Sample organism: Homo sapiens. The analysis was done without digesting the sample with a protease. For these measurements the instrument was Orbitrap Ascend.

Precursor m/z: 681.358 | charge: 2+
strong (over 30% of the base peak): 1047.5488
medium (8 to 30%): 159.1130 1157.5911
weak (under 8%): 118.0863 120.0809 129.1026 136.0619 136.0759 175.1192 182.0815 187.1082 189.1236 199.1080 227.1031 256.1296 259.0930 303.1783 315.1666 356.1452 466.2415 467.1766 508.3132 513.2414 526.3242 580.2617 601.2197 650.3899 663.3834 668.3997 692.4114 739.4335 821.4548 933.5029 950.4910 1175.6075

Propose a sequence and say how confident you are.
- SVQPEELIYQR (almost certain)

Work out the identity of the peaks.
  1047.5488 y8
  1157.5911 y9-H2O
  159.1130 a2
  466.2415 y3
  692.4114 y5
  1175.6075 y9
  315.1666 b3
  187.1082 b2
  950.4910 y7
  821.4548 y6
  175.1192 y1
  136.0759 Imm-Y
  356.1452 int(PEE)
  303.1783 y2
  227.1031 int(PE)
  199.1080 int(PE-CO)
  259.0930 int(EE)

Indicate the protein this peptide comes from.
Coiled-coil and C2 domain-containing protein 2A (CC2D2A, Q9P2K1), residues 1477 to 1487.